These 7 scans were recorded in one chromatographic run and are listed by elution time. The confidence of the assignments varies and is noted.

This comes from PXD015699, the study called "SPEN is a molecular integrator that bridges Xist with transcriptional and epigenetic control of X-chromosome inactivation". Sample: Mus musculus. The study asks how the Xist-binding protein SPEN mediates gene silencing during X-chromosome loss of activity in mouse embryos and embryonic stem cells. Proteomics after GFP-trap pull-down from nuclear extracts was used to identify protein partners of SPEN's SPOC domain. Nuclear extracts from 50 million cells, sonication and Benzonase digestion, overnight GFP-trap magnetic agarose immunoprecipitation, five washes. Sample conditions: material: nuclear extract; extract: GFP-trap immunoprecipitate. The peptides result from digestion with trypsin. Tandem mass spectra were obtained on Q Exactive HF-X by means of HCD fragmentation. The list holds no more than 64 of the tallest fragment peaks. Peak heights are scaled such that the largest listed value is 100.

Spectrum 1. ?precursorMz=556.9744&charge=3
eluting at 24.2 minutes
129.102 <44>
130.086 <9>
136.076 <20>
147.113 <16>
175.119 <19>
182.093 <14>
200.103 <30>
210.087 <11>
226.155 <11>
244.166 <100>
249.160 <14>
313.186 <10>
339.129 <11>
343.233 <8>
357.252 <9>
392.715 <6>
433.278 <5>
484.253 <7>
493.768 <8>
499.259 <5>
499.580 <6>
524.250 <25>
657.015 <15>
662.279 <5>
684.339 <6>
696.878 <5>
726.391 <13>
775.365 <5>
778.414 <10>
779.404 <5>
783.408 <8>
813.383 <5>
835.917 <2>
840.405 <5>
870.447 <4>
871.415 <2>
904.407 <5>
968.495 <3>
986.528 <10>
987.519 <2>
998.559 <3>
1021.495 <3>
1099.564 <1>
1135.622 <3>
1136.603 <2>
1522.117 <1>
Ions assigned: 129.102 = y1-H2O | 130.086 = y1-NH3 | 136.076 = immonium Y | 147.113 = y1 | 249.160 = a2 | 433.278 = y4 | 696.878 = y12++ | 778.414 = y13++ | 968.495 = b8-H2O | 998.559 = y9 | 1099.564 = b9 | 1135.622 = y10
Best match: IYEKHDSLLHGTKK
Confidence: very likely, 95%

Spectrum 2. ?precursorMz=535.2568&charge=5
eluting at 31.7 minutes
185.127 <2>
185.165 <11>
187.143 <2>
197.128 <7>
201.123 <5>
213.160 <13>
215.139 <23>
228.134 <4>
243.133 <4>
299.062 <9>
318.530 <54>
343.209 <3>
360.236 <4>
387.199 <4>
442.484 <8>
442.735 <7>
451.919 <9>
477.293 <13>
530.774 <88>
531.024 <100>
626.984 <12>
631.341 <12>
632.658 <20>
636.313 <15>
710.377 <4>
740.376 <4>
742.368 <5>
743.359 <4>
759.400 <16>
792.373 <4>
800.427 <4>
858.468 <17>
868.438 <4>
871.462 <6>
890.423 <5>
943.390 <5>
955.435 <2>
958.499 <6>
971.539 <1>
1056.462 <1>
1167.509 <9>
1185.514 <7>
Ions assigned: no assignments
Best match: no reliable match

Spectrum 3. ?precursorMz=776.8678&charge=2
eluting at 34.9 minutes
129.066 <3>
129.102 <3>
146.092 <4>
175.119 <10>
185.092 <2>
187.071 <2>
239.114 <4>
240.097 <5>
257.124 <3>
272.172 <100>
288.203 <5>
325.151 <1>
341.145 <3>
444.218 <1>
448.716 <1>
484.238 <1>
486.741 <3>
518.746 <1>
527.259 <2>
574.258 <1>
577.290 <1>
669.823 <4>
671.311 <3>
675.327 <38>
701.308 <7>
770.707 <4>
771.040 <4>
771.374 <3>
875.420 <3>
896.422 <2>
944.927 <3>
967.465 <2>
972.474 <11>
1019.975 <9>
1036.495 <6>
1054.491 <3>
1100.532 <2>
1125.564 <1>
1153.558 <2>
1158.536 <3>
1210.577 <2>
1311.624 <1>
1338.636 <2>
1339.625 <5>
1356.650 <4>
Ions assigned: no assignments
Best match: unidentified
Several fragments fit a peptide of similar m/z: QQTSSRPQASVGEPSSSGLGDPR (3+), giving 175.119 = y1 | 257.124 = b2 | 272.172 = y2 | 444.218 = y4 | 875.420 = y9 | 972.474 = y10 | 1158.536 = y12 | 1356.650 = b13

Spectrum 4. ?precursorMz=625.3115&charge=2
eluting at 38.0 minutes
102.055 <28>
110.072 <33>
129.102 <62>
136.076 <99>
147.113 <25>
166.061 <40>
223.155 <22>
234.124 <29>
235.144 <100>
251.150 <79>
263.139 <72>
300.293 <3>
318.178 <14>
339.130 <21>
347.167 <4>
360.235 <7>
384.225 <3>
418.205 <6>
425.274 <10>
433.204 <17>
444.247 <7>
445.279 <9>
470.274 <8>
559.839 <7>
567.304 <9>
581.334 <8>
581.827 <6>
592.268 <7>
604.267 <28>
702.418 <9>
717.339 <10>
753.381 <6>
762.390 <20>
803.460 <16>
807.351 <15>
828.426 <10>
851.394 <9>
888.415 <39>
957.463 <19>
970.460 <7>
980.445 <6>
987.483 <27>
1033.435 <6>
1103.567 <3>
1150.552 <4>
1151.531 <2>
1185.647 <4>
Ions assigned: 102.055 = immonium E | 129.102 = y1-H2O | 136.076 = immonium Y | 147.113 = y1 | 235.144 = a2 | 263.139 = b2 | 604.267 = b5 | 888.415 = b7 | 970.460 = y8-NH3 | 987.483 = y8 | 1150.552 = y9
Best match: VYEDPNR[+14.0157]QSK
Confidence: toss-up, 40%

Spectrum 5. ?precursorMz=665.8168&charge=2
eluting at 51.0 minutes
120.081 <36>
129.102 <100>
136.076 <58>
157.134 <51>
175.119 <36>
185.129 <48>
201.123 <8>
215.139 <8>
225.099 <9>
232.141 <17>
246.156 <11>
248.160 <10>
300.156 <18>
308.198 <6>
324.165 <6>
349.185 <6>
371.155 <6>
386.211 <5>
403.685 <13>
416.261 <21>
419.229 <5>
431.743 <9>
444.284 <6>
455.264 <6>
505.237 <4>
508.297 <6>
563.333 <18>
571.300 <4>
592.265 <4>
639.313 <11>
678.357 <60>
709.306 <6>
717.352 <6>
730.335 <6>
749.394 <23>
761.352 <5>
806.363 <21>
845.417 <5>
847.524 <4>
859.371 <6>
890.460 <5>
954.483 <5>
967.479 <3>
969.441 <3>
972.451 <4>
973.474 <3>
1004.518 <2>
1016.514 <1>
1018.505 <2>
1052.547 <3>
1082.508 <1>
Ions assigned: no assignments
Best match: not identified

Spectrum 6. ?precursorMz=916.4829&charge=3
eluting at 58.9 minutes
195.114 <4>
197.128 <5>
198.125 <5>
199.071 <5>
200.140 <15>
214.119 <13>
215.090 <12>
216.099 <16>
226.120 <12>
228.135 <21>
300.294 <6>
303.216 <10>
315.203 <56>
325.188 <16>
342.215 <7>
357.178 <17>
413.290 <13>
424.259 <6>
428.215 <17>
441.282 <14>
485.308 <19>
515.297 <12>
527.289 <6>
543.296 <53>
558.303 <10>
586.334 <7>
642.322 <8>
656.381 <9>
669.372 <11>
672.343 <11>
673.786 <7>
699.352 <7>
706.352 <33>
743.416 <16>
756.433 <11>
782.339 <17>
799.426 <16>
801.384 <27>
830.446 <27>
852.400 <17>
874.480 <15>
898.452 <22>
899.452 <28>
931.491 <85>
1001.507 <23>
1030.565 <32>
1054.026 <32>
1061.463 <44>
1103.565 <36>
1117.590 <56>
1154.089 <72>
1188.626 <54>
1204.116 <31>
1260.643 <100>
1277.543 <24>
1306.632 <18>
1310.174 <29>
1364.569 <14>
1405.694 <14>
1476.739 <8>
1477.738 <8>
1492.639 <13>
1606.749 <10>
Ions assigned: 325.188 = b3-NH3 | 342.215 = b3 | 357.178 = internal-SPAT | 413.290 = a4 | 424.259 = b4-NH3 | 441.282 = b4 | 586.334 = b10-NH3++ | 706.352 = y6 | 756.433 = b7 | 1054.026 = y19++ | 1103.565 = y20++ | 1154.089 = y21++ | 1260.643 = y23++ | 1310.174 = y24++
Best match: KVNVTVDYIRPASPATETVPAFSER
Confidence: very likely, 90%

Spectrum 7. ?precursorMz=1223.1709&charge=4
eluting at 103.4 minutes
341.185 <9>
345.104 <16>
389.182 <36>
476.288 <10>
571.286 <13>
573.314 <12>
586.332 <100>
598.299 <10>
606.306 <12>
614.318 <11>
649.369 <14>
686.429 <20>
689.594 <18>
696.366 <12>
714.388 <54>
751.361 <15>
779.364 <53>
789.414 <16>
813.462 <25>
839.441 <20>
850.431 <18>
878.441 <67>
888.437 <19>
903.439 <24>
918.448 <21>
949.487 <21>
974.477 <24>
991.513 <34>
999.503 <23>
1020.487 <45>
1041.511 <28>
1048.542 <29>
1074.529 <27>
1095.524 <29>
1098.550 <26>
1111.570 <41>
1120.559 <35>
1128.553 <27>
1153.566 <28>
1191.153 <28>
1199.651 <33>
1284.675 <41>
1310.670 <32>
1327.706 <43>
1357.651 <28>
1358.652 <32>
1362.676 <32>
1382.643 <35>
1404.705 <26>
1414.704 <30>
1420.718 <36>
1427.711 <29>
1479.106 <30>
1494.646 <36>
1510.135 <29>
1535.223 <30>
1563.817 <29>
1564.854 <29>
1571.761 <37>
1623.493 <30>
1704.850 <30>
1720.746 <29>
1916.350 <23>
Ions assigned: no assignments
Best match: no peptide assigned